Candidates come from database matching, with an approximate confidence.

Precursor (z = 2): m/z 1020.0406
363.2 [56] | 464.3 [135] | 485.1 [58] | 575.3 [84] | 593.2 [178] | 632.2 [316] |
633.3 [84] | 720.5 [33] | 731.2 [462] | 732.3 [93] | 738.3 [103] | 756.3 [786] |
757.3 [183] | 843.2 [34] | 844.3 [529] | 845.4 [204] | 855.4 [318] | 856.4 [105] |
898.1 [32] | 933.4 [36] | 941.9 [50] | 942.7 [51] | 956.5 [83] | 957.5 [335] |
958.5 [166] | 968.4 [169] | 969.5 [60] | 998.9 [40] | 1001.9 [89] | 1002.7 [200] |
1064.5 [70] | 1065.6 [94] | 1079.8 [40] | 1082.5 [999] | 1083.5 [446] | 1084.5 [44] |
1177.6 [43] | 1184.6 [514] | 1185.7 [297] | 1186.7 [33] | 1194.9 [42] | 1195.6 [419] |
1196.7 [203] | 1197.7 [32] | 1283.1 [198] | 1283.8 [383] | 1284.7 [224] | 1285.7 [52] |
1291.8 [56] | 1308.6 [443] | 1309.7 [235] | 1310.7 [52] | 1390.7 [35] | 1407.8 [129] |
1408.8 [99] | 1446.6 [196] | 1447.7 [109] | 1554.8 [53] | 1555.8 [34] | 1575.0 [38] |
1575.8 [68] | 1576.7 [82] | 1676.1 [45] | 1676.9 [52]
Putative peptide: [+43.0058]-LAEQFVLLNLVYETTDK [0.90]
Modified residues: carbamylation on the N-terminus | Molecular formula: C93H147N21O30 | Monoisotopic mass: 2038.0623 Da | Error: +2.1 ppm | Explained intensity: 87% | Backbone bonds with an ion: 12 of 16 | Measured neutral mass: 2038.067 Da
Fragment matches:
363.2 y3
464.3 y4
575.3 y5-H2O
593.2 y5
632.2 b5
633.3 b5+i
731.2 b6
732.3 b6+i
738.3 y6-H2O
756.3 y6
757.3 y6+i
844.3 b7
845.4 b7+i
855.4 y7
856.4 y7+i
941.9 y16²⁺
957.5 b8
958.5 b8+i
968.4 y8
969.5 y8+i
1064.5 y9-H2O
1082.5 y9
1083.5 y9+i
1177.6 y10-H2O
1184.6 b10
1185.7 b10+i
1195.6 y10
1196.7 y10+i
1283.8 b11
1284.7 b11+i
1308.6 y11
1309.7 y11+i
1390.7 y12-NH3
1407.8 y12
1408.8 y12+i
1446.6 b12
1447.7 b12+i
1554.8 y13
1555.8 y13+i
1575.8 b13
1576.7 b13+i
1676.9 b14

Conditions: Species listed for the study: Homo sapiens and Mus musculus. Experimental condition: method: CID, ion trap MS/MS peak list (MaxQuant). Protein digestion was performed with trypsin. The fragment scans are low resolution (about ±0.5 m/z).